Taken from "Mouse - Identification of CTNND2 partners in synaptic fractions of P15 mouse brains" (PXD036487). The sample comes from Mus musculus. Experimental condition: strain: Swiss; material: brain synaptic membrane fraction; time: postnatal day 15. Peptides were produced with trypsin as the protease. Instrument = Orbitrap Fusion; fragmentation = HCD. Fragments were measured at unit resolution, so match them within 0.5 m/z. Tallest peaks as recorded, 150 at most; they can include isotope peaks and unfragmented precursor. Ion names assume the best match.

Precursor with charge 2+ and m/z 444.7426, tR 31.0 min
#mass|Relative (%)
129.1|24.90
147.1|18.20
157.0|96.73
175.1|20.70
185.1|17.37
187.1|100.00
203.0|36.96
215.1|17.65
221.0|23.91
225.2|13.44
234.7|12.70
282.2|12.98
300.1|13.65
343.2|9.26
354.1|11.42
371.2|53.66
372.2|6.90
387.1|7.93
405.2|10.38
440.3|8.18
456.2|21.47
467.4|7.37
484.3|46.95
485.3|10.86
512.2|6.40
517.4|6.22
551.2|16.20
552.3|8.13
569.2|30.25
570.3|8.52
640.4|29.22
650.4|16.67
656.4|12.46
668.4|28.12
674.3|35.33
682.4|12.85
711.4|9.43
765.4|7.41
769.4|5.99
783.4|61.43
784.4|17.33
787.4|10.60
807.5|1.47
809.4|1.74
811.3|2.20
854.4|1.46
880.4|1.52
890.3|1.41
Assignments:
* 187.1 = a2+
* 203.0 = y2-H2O+
* 215.1 = b2+
* 221.0 = y2+
* 343.2 = a3+
* 354.1 = b3-NH3+
* 371.2 = b3+
* 372.2 = b3+ 13C
* 387.1 = y4-H2O+
* 405.2 = y4+
* 467.4 = b4-NH3+
* 484.3 = b4+
* 485.3 = b4+ 13C
* 640.4 = a6+
* 650.4 = b6-H2O+
* 668.4 = b6+
* 674.3 = y6+
* 765.4 = b7-H2O+
* 769.4 = y7-H2O+
* 783.4 = b7+
* 784.4 = b7+ 13C
* 787.4 = y7+
Top hit: TLRLPSDS
Estimated confidence: very strong
Competing matches: none
PTMs: none; Precursor error: -0.7 ppm; Intensity explained: 59%; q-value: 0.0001; From protein: High affinity cAMP-specific and IBMX-insensitive 3',5'-cyclic phosphodiesterase 8B (Pde8b, E9Q4S1); Position in protein: 858-865; Organism: Mus musculus; Stretches of unproven order: P5-S6